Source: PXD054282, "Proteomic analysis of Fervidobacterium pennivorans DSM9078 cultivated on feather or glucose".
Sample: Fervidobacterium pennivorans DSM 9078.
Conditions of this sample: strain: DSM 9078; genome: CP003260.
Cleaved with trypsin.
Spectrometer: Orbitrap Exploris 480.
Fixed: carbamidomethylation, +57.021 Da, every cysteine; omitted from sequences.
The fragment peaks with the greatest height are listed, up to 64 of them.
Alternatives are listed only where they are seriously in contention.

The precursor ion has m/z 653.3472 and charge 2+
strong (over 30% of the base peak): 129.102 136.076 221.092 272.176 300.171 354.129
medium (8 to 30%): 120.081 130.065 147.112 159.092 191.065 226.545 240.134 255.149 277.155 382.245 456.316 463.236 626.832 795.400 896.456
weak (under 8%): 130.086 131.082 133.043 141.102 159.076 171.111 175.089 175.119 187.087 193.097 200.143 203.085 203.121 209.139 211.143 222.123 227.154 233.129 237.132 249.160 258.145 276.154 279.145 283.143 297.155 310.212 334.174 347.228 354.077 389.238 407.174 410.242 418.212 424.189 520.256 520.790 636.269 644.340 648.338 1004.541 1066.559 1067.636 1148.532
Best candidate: [-17.0265]-QKGLTFCVLEK, confident
Calculated mass: 1304.6799 Da; Mass error: -0.0 ppm; Intensity explained: 23%; Protein: Triosephosphate isomerase (tpiA, H9UA75); Position in protein: 124-134; Measured neutral mass: 1304.680 Da; Order not fixed by the main ion series: Q1-K2, C7-V8
Peak labels: 129.102 is y1-18 | 896.456 is y7 | 240.134 is b2 | 382.245 is a4 | 147.112 is y1 | 795.400 is y6 | 120.081 is imm(F) | 297.155 is b3 | 258.145 is y2-18 | 1066.559 is y9 | 389.238 is y3 | 648.338 is y5 | 276.154 is y2 | 130.086 is y1-17 | 222.123 is b2-18 | 279.145 is b3-18 | 644.340 is parent-18^2 | 410.242 is b4 | 133.043 is imm(C(cam))